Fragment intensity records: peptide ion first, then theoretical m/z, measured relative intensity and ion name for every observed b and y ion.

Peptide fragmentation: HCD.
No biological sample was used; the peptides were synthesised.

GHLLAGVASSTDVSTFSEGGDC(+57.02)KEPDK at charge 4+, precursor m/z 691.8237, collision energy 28
147.113 [96] (y1)
195.088 [185] (b2)
308.172 [204] (b3)
324.695 [188] (b7^2+)
359.193 [352] (y3)
360.214 [205] (b8^2+)
388.684 [30] (y6^2+)
403.730 [119] (b9^2+)
421.256 [109] (b4)
446.197 [18] (y7^2+)
474.708 [18] (y8^2+)
488.235 [77] (y4)
492.293 [165] (b5)
503.219 [70] (y9^2+)
549.314 [634] (b6)
555.283 [62] (b12^2+)
567.740 [45] (y10^2+)
604.817 [19] (b13^2+)
611.256 [103] (y11^2+)
616.330 [43] (y5)
624.604 [27] (y17^3+)
648.383 [999] (b7)
684.790 [170] (y12^2+)
719.420 [489] (b8)
735.314 [254] (y13^2+)
776.361 [74] (y6)
778.830 [863] (y14^2+)
828.365 [411] (y15^2+)
885.878 [578] (y16^2+)
893.484 [35] (b10)
936.402 [436] (y17^2+)
948.409 [41] (y8)
979.918 [297] (y18^2+)
1005.431 [307] (y9)
1023.434 [321] (y19^2+)
1058.952 [107] (y20^2+)
1109.559 [58] (b12)
1134.473 [52] (y10)
1221.505 [113] (y11)
1368.574 [37] (y12)
1469.621 [30] (y13)
1556.653 [37] (y14)

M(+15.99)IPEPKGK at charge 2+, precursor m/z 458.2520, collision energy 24
147.113 [102] (y1)
261.127 [250] (b2)
328.192 [66] (y6^2+)
429.282 [70] (y4)
655.377 [999] (y6)

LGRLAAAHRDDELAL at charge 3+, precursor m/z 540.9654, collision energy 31
132.102 [404] (y1)
171.113 [3] (b2)
203.139 [250] (y2)
316.223 [3] (y3)
327.208 [11] (b7^2+)
327.214 [11] (b3)
395.738 [4] (b8^2+)
531.302 [43] (b10^2+)
582.372 [7] (b6)
588.815 [172] (b11^2+)
653.337 [999] (b12^2+)
709.879 [831] (b13^2+)
725.892 [5] (y13^2+)
745.397 [743] (b14^2+)
754.402 [17] (y14^2+)
831.421 [6] (y7)
968.480 [3] (y8)

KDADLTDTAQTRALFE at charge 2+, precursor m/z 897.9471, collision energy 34
148.060 [734] (y1)
244.129 [447] (b2)
315.166 [453] (b3)
430.193 [699] (b4)
468.251 [273] (y8^2+)
530.251 [209] (b10^2+)
543.277 [306] (b5)
736.399 [270] (y6)
759.352 [256] (b7)
860.400 [222] (b8)
864.457 [300] (y7)
935.495 [410] (y8)
1036.542 [999] (y9)
1151.569 [727] (y10)
1252.617 [855] (y11)
1365.701 [458] (y12)

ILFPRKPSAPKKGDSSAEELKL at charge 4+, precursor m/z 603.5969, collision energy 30
132.102 [114] (y1)
227.175 [327] (b2)
260.197 [179] (y2)
373.281 [89] (y3)
374.244 [24] (b3)
505.811 [25] (b9^2+)
512.640 [28] (b14^3+)
552.965 [35] (y16^3+)
588.809 [29] (y11^2+)
594.340 [70] (b17^3+)
631.366 [50] (y5)
637.355 [105] (b18^3+)
680.048 [348] (y19^3+)
680.369 [671] (b19^3+)
701.383 [46] (y13^2+)
702.403 [70] (y6)
718.064 [127] (b20^3+)
729.071 [999] (y20^3+)
760.762 [57] (b21^3+)
766.765 [494] (y21^3+)
876.467 [45] (y8)
955.528 [50] (b18^2+)
1020.050 [197] (b19^2+)
1048.516 [55] (y10)
1176.611 [22] (y11)

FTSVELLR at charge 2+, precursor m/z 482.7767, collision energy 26
175.119 [36] (y1)
249.123 [225] (b2)
288.203 [27] (y2)
315.203 [8] (y5^2+)
336.155 [11] (b3)
358.719 [6] (y6^2+)
401.287 [75] (y3)
409.243 [16] (y7^2+)
435.224 [5] (b4)
530.330 [253] (y4)
564.266 [1] (b5)
629.398 [158] (y5)
677.350 [1] (b6)
716.430 [999] (y6)
817.478 [219] (y7)

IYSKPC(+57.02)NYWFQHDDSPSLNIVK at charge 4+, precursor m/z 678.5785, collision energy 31
147.113 [420] (y1)
246.181 [313] (y2)
277.155 [324] (b2)
359.265 [63] (y3)
364.187 [40] (b3)
385.742 [95] (y7^2+)
473.308 [109] (y4)
586.392 [48] (y5)
612.815 [423] (y11^2+)
676.844 [82] (y12^2+)
740.677 [621] (y18^3+)
750.378 [200] (y13^2+)
770.477 [289] (y7)
783.376 [315] (y19^3+)
812.386 [881] (y20^3+)
843.418 [315] (y14^2+)
857.509 [217] (y8)
863.408 [63] (b7)
866.741 [999] (y21^3+)
924.949 [119] (y15^2+)
972.536 [162] (y9)
981.971 [93] (y16^2+)
1026.471 [67] (b8)
1061.986 [79] (y17^2+)
1063.457 [91] (b17^2+)
1087.563 [250] (y10)
1110.513 [952] (y18^2+)
1177.021 [64] (b19^2+)
1224.622 [179] (y11)

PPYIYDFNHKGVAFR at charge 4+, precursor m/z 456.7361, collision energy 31
175.119 [533] (y1)
195.113 [151] (b2)
272.161 [90] (y7^3+)
310.175 [76] (y8^3+)
322.187 [200] (y2)
339.208 [87] (y6^2+)
358.176 [514] (b3)
393.224 [559] (y3)
407.738 [552] (y7^2+)
464.759 [287] (y8^2+)
471.260 [756] (b4)
492.293 [154] (y4)
538.293 [301] (y9^2+)
549.314 [999] (y5)
595.807 [394] (y10^2+)
634.324 [185] (b5)
677.409 [384] (y6)
733.881 [131] (y12^2+)
749.350 [160] (b6)
814.468 [170] (y7)